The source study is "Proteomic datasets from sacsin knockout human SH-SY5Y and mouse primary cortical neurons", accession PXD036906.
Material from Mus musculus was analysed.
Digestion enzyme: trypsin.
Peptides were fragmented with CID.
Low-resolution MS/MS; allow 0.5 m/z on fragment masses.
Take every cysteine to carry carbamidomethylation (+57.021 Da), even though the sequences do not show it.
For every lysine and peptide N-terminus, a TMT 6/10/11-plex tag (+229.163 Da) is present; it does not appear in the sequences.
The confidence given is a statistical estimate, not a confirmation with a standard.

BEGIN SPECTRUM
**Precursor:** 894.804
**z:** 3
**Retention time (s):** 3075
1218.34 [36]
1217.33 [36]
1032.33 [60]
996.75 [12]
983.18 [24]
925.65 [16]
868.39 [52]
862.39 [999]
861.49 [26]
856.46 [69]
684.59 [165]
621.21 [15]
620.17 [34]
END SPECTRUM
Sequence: DLAAAAAQKS[Phospho]PSAEAAAPPPGPR
P(correct): 55%
Fragment assignments: y6+ = 620.17; y6+ iso1 = 621.21; b10-H3PO4++ = 684.59; parent-H3PO4+++ = 862.39; b17-H3PO4++ = 983.18